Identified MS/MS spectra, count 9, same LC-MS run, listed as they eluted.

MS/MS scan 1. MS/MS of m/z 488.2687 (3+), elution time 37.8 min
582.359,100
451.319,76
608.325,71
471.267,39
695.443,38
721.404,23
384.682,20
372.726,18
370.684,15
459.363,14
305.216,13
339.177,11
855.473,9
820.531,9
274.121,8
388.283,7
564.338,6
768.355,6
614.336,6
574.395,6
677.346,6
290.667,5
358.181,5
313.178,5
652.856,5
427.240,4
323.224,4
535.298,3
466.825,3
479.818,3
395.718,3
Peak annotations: 451.319 (y1+ +K(tmtpro)) | 582.359 (y2+ +M) | 695.443 (y3+ +I) | 768.355 (b4+) | 305.216 (whole tag)
Likeliest peptide: (tmtpro)-NSM(ox)DIMK(tmtpro)
Posterior probability: 0.90

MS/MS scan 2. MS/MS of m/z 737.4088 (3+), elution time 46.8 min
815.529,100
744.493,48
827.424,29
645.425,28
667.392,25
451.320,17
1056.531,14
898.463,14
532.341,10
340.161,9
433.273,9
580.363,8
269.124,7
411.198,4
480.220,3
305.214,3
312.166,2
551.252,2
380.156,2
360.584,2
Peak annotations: 451.320 (y1+ +K(tmtpro)) | 580.363 (y2+ +E) | 667.392 (y3+ +S) | 827.424 (y4+ +C(cam)) | 898.463 (y5+ +A) | 1056.531 (y7+ +GT) | 433.273 (b1+ +(tmtpro)-Q) | 532.341 (b2+ +V) | 645.425 (b3+ +L) | 744.493 (b4+ +V) | 815.529 (b5+ +A) | 269.124 (internal PGN) | 340.161 (internal APGN) | 305.214 (whole tag)
Likeliest peptide: (tmtpro)-QVLVAPGNAGTAC(cam)SEK(tmtpro)
Posterior probability: 0.99

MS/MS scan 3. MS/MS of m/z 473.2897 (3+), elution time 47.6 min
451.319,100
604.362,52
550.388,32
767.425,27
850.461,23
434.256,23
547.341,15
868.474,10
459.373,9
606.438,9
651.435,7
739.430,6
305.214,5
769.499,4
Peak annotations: 451.319 (y1+ +K(tmtpro)) | 550.388 (y2+ +V) | 651.435 (y3+ +T) | 434.256 (b1+ +(tmtpro)-E) | 547.341 (b2+ +L) | 604.362 (b3+ +G) | 767.425 (b4+ +Y) | 868.474 (b5+ +T) | 850.461 (b5-H2O+) | 739.430 (a4+) | 305.214 (whole tag)
Likeliest peptide: (tmtpro)-ELGYTVK(tmtpro)
Posterior probability: 0.99

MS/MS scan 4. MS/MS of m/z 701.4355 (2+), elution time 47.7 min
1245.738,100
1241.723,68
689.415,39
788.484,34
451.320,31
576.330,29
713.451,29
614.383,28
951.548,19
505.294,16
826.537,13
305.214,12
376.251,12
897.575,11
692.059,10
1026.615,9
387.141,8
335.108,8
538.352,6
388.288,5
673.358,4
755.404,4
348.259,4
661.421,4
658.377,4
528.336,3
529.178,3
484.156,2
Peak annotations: 451.320 (y1+ +K(tmtpro)) | 614.383 (y2+ +Y) | 713.451 (y3+ +V) | 826.537 (y4+ +I) | 897.575 (y5+ +A) | 1026.615 (y6+ +E) | 376.251 (b1+ +(tmtpro)-A) | 505.294 (b2+ +E) | 576.330 (b3+ +A) | 689.415 (b4+ +I) | 788.484 (b5+ +V) | 951.548 (b6+ +Y) | 348.259 (a1+) | 661.421 (a4+) | 305.214 (whole tag)
Likeliest peptide: (tmtpro)-AEAIVYK(tmtpro)
Posterior probability: 0.99

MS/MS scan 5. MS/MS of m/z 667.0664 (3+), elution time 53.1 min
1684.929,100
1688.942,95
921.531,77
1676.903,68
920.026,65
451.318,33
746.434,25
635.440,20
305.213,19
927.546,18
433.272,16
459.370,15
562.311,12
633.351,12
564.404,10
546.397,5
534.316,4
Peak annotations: 451.318 (y1+ +K(tmtpro)) | 564.404 (y2+ +L) | 635.440 (y3+ +A) | 927.546 (y5+ +YE) | 433.272 (b1+ +(tmtpro)-Q) | 562.311 (b2+ +E) | 633.351 (b3+ +A) | 746.434 (b4+ +L) | 534.316 (a2+) | 305.213 (whole tag)
Likeliest peptide: (tmtpro)-QEALVARYEALK(tmtpro)
Posterior probability: 0.99

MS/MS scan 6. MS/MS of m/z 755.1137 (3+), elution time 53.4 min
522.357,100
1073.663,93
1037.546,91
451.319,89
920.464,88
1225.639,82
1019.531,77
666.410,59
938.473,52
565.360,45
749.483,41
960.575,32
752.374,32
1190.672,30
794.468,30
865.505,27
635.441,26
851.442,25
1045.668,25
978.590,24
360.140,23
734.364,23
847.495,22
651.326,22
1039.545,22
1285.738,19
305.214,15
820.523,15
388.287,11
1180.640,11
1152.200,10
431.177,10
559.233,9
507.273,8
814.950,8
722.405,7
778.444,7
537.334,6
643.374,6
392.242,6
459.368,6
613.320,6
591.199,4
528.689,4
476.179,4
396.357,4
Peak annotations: 451.319 (y1+ +K(tmtpro)) | 522.357 (y2+ +A) | 635.441 (y3+ +L) | 749.483 (y4+ +N) | 820.523 (y5+ +A) | 978.590 (y7+ +GT) | 1190.672 (y9+ +PD) | 392.242 (b1+ +(tmtpro)-S) | 847.495 (b5+) | 960.575 (b6+ +L) | 1073.663 (b7+ +L) | 537.334 (b7++) | 1285.738 (b9+ +PD) | 643.374 (b9++) | 722.405 (b11++ +GT) | 814.950 (b13++ +AN) | 1045.668 (a7+) | 305.214 (whole tag)
Likeliest peptide: (tmtpro)-SRAVELLPDGTANLAK(tmtpro)
Posterior probability: 0.99
Looks chimeric with: (tmtpro)-SDGSTVSVPMMAQTNK(tmtpro), 3+, precursor 754.40. Ions: 507.273 (b2+) | 565.360 (y2+) | 651.326 (b4+) | 666.410 (y3+) | 752.374 (b5+) | 794.468 (y4+) | 851.442 (b6+) | 865.505 (y5+) | 938.473 (b7+) | 1037.546 (b8+)

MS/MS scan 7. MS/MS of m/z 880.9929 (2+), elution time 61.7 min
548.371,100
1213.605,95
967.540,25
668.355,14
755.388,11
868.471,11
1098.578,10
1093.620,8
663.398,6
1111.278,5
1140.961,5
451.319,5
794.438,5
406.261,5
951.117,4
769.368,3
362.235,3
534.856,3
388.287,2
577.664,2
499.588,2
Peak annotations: 451.319 (y1+ +K(tmtpro)) | 548.371 (y2+ +P) | 663.398 (y3+ +D) | 794.438 (y4+ +M) | 1093.620 (y7+ +SIV) | 406.261 (b1+ +(tmtpro)-T) | 668.355 (b3+ +FD) | 755.388 (b4+ +S) | 868.471 (b5+ +I) | 967.540 (b6+ +V) | 1098.578 (b7+ +M) | 1213.605 (b8+ +D)
Likeliest peptide: (tmtpro)-TFDSIVMDPK(tmtpro)
Posterior probability: 0.99

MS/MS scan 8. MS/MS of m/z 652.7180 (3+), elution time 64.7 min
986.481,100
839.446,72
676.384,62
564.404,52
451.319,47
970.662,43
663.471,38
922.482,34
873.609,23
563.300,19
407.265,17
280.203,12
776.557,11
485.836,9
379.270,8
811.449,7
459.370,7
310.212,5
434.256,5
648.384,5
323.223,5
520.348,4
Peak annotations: 451.319 (y1+ +K(tmtpro)) | 564.404 (y2+ +I) | 663.471 (y3+ +V) | 776.557 (y4+ +L) | 873.609 (y5+ +P) | 970.662 (y6+ +P) | 485.836 (y6++) | 434.256 (b1+ +(tmtpro)-E) | 563.300 (b2+ +E) | 676.384 (b3+ +L) | 839.446 (b4+ +Y) | 986.481 (b5+ +M(ox)) | 922.482 (b5-CH4SO+) | 648.384 (a3+) | 811.449 (a4+) | 310.212 (internal PLV) | 407.265 (internal PPLV) | 520.348 (internal PPLVI)
Likeliest peptide: (tmtpro)-EELYM(ox)PPLVIK(tmtpro)
Posterior probability: 0.99

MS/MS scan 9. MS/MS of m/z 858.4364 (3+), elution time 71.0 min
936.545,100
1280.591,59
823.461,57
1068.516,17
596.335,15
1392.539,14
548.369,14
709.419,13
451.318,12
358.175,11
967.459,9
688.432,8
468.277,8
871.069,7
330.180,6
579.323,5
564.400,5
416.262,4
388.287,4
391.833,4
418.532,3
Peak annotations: 416.262 (y3+ +RLQ) | 579.323 (y4+ +Y) | 967.459 (y7+ +EC(cam)V) | 1068.516 (y8+ +T) | 1280.591 (y10+ +PD) | 468.277 (b1+ +(tmtpro)-Y) | 596.335 (b2+ +Q) | 709.419 (b3+ +L) | 823.461 (b4+ +N) | 936.545 (b5+ +L) | 358.175 (internal PPY)
Likeliest peptide: (tmtpro)-YQLNLPPYPDTEC(cam)VYRLQ
Posterior probability: 0.99

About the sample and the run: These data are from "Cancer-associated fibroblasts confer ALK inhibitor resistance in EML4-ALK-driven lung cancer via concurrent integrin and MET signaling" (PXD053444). Species: Homo sapiens. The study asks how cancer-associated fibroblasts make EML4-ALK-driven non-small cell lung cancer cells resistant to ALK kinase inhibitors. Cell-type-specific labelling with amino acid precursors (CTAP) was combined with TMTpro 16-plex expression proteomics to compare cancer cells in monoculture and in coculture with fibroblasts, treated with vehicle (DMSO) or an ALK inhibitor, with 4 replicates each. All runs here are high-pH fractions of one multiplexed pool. Sample details: run type: fraction series; extract: whole proteome (no phospho-enrichment); tmt channels: vehicle (DMSO) or ALK inhibitor (AL1), monoculture or coculture with fibroblasts, 4 replicates each; fraction: 16. Digested with trypsin. Run on Q Exactive.